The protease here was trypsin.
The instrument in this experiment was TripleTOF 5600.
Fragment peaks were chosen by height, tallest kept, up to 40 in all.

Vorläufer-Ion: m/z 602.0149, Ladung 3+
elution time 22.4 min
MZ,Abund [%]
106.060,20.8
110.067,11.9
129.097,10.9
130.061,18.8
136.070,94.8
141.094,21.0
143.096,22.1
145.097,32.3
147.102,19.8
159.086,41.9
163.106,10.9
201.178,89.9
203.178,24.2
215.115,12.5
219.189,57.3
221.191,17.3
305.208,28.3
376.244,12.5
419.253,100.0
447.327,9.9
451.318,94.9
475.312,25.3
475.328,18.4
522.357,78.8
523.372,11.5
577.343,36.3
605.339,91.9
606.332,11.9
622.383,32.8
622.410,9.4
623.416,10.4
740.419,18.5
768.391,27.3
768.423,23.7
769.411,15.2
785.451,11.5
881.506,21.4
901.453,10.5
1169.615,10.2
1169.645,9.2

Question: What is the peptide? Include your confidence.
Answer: [iTRAQ8plex]-NWYLSSNIAK[iTRAQ8plex], probability 99%

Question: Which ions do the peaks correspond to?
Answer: 451.32 is y1; 522.36 is y2; 419.25 is b1; 605.34 is b2; 768.39 is b3; 577.34 is a2

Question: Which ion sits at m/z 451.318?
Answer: m/z 451.318 is assigned as y1, that is, the last residue (K), charge 1+.

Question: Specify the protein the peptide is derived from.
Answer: Uncharacterized protein (Ahy_A07g033568, A0A445C9V3), residues 2175 to 2184 (not unique: other genes encoding it, 6).

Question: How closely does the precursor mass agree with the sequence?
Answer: Theoretical m/z 602.0120; mass error +4.9 ppm.

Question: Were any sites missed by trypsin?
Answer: There are none.